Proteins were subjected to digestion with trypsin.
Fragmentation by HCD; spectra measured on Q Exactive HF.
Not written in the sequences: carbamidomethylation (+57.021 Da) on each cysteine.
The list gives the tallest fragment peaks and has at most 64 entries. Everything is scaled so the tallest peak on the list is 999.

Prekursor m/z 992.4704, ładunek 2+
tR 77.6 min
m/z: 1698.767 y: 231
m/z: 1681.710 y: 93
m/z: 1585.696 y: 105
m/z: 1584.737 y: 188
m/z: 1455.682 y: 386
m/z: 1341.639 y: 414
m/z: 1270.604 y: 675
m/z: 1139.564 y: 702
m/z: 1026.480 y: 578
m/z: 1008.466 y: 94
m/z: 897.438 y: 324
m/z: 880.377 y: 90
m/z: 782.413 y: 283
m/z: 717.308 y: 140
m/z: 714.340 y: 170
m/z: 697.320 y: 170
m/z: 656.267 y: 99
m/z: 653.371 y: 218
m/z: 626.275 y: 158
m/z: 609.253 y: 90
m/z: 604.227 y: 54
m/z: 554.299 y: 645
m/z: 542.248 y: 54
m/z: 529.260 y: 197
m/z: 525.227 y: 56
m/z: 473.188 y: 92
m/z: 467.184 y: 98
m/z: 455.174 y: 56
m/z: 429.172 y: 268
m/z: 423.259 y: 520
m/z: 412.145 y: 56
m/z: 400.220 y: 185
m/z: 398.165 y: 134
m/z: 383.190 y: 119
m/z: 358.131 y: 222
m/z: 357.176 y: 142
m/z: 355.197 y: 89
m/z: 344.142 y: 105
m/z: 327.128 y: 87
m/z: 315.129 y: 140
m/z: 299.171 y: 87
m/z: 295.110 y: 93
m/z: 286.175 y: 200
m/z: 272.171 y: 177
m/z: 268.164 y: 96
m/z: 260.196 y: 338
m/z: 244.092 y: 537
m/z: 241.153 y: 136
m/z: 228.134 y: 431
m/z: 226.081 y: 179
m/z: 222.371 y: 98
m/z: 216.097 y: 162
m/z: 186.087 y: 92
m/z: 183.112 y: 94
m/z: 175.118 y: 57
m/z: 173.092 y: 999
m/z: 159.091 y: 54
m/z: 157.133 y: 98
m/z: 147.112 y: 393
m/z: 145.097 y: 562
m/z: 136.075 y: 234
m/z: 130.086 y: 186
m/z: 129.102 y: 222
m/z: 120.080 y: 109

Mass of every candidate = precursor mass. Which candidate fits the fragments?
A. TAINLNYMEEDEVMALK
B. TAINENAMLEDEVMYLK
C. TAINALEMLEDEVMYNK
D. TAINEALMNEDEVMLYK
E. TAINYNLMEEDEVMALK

Candidate B: TAINENAMLEDEVMYLK. Series b and y, matched ions: 7 for A, 19 for B, 6 for C, 14 for D and 7 for E.

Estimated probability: 99%
Fragment ions:
mz,ion
147.112,y1 +K
260.196,y2 +L
423.259,y3 +Y
554.299,y4 +M
653.371,y5 +V
782.413,y6 +E
897.438,y7 +D
1026.480,y8 +E
1139.564,y9 +L
1270.604,y10 +M
1341.639,y11 +A
1455.682,y12 +N
1584.737,y13 +E
1698.767,y14 +N
173.092,b2 +TA
286.175,b3 +I
400.220,b4 +N
529.260,b5 +E
714.340,b7 +NA
129.102,y1-H2O
130.086,y1-NH3
1008.466,y8-H2O
268.164,b3-H2O
383.190,b4-NH3
626.275,b6-NH3
697.320,b7-NH3
145.097,a2
186.087,internal NA
216.097,internal NE-CO
226.081,internal NE-H2O
228.134,internal IN
244.092,internal NE
295.110,internal MY
299.171,internal AIN
315.129,internal ENA
344.142,internal DEV
357.176,internal INE
429.172,internal NENA
473.188,internal EDEV
136.075,Y immonium